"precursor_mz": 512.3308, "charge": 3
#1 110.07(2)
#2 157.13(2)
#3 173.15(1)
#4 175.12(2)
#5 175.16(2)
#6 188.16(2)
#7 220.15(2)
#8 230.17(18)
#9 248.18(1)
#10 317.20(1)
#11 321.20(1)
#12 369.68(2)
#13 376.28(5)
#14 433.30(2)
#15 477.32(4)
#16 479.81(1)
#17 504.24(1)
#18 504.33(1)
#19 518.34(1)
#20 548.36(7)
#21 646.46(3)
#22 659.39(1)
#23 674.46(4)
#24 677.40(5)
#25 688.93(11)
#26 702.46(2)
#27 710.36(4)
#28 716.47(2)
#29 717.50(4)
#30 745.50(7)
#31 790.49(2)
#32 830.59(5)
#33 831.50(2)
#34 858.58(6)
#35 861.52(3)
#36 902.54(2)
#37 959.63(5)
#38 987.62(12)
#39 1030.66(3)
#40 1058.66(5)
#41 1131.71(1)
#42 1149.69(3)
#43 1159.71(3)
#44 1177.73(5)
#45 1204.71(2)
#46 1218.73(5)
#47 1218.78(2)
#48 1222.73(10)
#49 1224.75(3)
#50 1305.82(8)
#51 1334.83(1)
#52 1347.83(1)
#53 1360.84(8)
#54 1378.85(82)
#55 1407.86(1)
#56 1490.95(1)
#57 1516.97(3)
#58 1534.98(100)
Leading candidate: [TMT6plex]-SK[TMT6plex]ALEATK[TMT6plex] (99%)
Modifications: a TMT 6/10/11-plex tag on the N-terminus, a TMT 6/10/11-plex tag on K2 and a TMT 6/10/11-plex tag on K8; Error: +0.5 ppm; Cleavages seen: 7 of 7; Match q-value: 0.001; Protein match: Aldo-keto reductase family 1 member C1 (AKR1C1, Q04828); Species: Homo sapiens; Neutral mass: 1533.971 Da; Residues the ladder does not order: none
Labelled peaks:
- 1534.98: prec
- 230.17: intact tag
- 987.62: b5
- 548.36: y3
- 745.50: b3
- 858.58: b4
- 1058.66: b6
- 376.28: y1
- 677.40: y4
- 830.59: a4
- 959.63: a5
- 477.32: y2
- 674.46: b2
- 717.50: a3
- 1159.71: b7
- 861.52: y6
- 646.46: a2
- 1030.66: a6
- 790.49: y5
- 1218.78: y7
- 317.20: b1
- 659.39: y4-H2O
- 1131.71: a7

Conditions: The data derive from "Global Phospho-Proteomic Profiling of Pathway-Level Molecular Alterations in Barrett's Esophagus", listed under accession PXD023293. Species of origin: Homo sapiens. Recorded for this sample: material: esophageal biopsy; multiplexed: Barrett's esophagus, paired adjacent normal and non-Barrett's control biopsies. The proteins were cleaved with trypsin. Data acquired on Q Exactive HF-X. Where isotope peaks gave a fragment's charge, it was converted to its singly charged m/z.